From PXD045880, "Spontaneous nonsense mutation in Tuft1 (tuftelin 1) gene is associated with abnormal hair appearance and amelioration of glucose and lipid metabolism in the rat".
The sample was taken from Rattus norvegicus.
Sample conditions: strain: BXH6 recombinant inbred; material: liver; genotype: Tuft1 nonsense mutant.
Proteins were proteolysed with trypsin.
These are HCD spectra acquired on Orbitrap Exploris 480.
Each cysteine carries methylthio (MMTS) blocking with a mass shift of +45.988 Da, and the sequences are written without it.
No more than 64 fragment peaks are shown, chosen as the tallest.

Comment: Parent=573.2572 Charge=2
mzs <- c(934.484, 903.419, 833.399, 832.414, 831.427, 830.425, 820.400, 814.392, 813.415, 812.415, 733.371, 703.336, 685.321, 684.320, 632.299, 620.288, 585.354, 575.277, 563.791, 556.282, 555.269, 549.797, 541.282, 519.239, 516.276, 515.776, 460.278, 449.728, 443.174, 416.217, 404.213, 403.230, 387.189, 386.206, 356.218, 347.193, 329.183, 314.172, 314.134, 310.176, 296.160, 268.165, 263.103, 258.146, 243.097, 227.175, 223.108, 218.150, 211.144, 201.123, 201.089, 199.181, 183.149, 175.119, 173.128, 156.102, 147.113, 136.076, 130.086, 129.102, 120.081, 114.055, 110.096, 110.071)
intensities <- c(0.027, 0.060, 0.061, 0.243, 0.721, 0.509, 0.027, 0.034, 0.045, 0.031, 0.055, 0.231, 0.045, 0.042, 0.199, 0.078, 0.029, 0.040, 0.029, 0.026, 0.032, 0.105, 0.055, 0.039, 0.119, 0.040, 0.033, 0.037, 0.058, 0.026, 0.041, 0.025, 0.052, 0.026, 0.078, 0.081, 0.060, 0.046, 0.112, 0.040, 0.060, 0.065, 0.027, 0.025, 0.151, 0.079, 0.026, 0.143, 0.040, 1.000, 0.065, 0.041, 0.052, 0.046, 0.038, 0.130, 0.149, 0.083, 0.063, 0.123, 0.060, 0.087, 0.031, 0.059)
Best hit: [Acetyl]-AEAEAGGDEVR
Est. probability: 0.99
Alternatives: none
Formula: C45H72N14O21
Protein: Glycerol-3-phosphate phosphatase (Pgp, D3ZDK7)
Organism: Rattus norvegicus
Observed mass: 1144.500 Da
Assigned peaks:
- b1, 114.055
- y1, 175.119
- b2, 243.097
- b3, 314.134
- y3-NH3, 386.206
- y3, 403.230
- b4, 443.174
- y5, 575.277
- y6, 632.299
- y7-H2O, 685.321
- y7, 703.336
- y9, 903.419